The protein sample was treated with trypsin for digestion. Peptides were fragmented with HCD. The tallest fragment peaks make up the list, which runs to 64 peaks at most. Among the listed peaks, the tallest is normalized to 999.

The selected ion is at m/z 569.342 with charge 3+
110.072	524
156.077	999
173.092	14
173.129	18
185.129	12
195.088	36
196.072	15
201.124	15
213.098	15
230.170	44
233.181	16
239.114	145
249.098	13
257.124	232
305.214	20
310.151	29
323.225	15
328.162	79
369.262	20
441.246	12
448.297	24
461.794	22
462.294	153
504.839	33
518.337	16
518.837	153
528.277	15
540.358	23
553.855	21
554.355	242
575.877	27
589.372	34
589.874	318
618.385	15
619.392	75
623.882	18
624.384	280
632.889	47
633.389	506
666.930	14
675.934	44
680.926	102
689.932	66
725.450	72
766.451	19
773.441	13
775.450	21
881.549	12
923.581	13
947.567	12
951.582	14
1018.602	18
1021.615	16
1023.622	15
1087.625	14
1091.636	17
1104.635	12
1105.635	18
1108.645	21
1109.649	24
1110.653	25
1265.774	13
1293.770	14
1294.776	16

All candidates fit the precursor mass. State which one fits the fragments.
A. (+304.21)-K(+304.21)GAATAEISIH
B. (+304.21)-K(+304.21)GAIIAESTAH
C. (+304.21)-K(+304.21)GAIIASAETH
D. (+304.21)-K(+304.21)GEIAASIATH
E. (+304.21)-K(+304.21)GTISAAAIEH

Best fit: D
b and y ions matched to peaks: 2 for A, 4 for B, 4 for C, 15 for D and 5 for E.

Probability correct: 99%
Marked peaks:
- imm. H, 110.072
- y(1), 156.077
- int(AT), 173.092
- int(SI-CO), 173.129
- int(IA), 185.129
- int(SI), 201.124
- y(2)-H2O, 239.114
- y(2), 257.124
- tag ion, 305.214
- y(3)-H2O, 310.151
- y(3), 328.162
- b(1)(2+), 369.262
- y(4), 441.246
- b(3)(2+), 462.294
- b(4)(2+), 518.837
- y(5), 528.277
- b(5)(2+), 554.355
- b(6)(2+), 589.874
- b(7)-H2O(2+), 624.384
- b(7)(2+), 633.389
- b(8)-H2O(2+), 680.926
- b(8)(2+), 689.932
- b(9)(2+), 725.450
- b(3), 923.581
- b(7), 1265.774